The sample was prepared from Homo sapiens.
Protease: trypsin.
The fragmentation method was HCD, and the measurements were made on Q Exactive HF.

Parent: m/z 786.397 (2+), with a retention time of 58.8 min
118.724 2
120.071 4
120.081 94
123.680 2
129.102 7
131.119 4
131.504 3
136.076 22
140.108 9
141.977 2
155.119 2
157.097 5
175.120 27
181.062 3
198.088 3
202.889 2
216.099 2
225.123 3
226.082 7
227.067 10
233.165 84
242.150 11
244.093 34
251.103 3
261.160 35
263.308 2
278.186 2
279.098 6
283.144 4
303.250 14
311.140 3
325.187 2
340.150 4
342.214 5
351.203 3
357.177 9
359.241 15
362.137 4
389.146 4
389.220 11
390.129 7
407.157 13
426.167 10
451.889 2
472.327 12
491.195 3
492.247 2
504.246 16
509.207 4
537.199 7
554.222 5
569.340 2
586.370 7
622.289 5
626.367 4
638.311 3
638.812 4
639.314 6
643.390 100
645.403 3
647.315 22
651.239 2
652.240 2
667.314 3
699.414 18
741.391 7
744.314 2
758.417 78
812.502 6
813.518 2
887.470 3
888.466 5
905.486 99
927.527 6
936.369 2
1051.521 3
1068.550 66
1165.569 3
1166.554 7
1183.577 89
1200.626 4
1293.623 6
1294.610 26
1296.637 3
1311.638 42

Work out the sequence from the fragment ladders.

The precursor ion at m/z 786.397 carries charge 2+, so its neutral mass is 1570.779 Da.

Reading from the C-terminal end, the y series starts at water plus a proton (19.018):
y1 175.120: +156.102 = R
y 359.241: +184.121 = possibly A + L/I
y 472.327: +113.086 = L/I
y 586.370: +114.043 = N
y 643.390: +57.020 = G
y 758.417: +115.027 = D
y 905.486: +147.069 = F
y 1068.550: +163.064 = Y
y 1183.577: +115.027 = D
y 1311.638: +128.061 = Q
From the final y ion to the full peptide (MH+): 260.15 = possibly F + L/I

b ladder (N-terminus first), start = proton (1.007):
b2 261.160: +260.153 = possibly F + L/I
b3 389.220: +128.060 = Q
b4 504.246: +115.026 = D
b5 667.314: +163.068 = Y

Together the steps give <gap 260.153>QDYFDGNL<gap 184.121>R, with each open stretch written as its mass. Each L may be isoleucine.

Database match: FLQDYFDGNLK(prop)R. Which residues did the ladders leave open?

FL accounts for the 260.153 gap (calc. 260.152).
K(prop) accounts for the 184.121 gap (calc. 184.121).
Whole peptide: calculated 1570.778 Da, measured 1570.779.

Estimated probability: 90%
Fragment matches: Imm-F at 120.081, Imm-Y at 136.076, y1 at 175.120, int(QD-CO) at 216.099, a2 at 233.165, int(LQ) at 242.150, int(QD) at 244.093, int(DY-CO) at 251.103, b2 at 261.160, int(DY) at 279.098, int(YF-CO) at 283.144, int(YF) at 311.140, y2-NH3 at 342.214, int(LQD) at 357.177, y2 at 359.241, b3 at 389.220, int(QDY) at 407.157, int(DYF) at 426.167, y3 at 472.327, b4 at 504.246, int(QDYF) at 554.222, y4-NH3 at 569.340, y4 at 586.370, y5-NH3 at 626.367, a5 at 639.314, y5 at 643.390, y10-H2O^2 at 647.315, b5 at 667.314, y6-NH3 at 741.391, y6 at 758.417, y7-H2O at 887.470, y7-NH3 at 888.466, y7 at 905.486, y8-NH3 at 1051.521, y8 at 1068.550, y9-H2O at 1165.569, y9-NH3 at 1166.554, y9 at 1183.577, y10-H2O at 1293.623, y10-NH3 at 1294.610, y10 at 1311.638